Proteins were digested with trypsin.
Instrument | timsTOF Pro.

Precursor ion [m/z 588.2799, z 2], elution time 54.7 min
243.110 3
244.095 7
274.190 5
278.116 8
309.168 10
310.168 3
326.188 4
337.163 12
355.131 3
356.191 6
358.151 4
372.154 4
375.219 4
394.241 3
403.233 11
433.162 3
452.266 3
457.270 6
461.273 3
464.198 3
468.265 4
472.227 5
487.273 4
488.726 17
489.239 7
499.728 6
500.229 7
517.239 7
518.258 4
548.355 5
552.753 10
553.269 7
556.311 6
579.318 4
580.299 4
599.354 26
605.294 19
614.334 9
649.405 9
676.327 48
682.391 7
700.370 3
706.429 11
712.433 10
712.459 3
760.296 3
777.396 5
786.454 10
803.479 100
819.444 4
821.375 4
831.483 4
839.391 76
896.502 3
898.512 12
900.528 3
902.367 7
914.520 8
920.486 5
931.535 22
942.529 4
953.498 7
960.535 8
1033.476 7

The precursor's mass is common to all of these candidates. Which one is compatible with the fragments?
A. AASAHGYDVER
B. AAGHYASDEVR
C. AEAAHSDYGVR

Answer: B
Matching b and y ions: 5 for A, 13 for B and 3 for C.

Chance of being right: 0.99
Explained peaks: [(274.190, "y2"), (403.233, "y3"), (518.258, "y4"), (605.294, "y5"), (676.327, "y6"), (839.391, "y7"), (488.726, "y8^2"), (1033.476, "y9"), (517.239, "y9^2"), (552.753, "y10^2"), (337.163, "b4"), (500.229, "b5"), (902.367, "b9"), (821.375, "y7-18"), (309.168, "a4"), (358.151, "int GHY")]